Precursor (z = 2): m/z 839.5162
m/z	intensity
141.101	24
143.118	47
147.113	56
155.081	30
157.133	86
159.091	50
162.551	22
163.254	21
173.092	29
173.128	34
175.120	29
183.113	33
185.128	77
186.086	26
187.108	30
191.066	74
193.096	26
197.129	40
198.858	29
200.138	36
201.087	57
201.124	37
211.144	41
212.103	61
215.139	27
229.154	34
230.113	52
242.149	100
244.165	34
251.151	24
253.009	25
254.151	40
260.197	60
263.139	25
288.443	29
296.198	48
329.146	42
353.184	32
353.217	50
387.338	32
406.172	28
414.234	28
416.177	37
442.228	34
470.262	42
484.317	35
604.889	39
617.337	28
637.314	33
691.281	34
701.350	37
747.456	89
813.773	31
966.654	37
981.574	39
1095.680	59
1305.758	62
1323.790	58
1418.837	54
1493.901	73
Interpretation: AIGLDLELRPINLLK, almost certain
Elemental formula: C77H136N20O21
Mass error: -0.6 ppm
Matched intensity: 37%
Cleavages seen: 10 of 14
Order not fixed by the main ion series: A1-I2, L8-R9, P10-N12
Identified fragments: y1 147.113; a2 157.133; b2 185.128; b3 242.149; y2 260.197; b5 470.262; y10++ 604.889; y13++ 747.456; y8 966.654; b9 981.574; y9 1095.680; b12 1305.758; y11 1323.790; b13 1418.837; y13 1493.901

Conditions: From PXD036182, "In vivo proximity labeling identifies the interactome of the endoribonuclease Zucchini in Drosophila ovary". The sample analysed here came from Drosophila melanogaster. Sample conditions: material: ovary; extract: streptavidin-enriched biotinylated peptides. The protease used was trypsin. Spectra were acquired by HCD fragmentation; the instrument was Orbitrap Eclipse.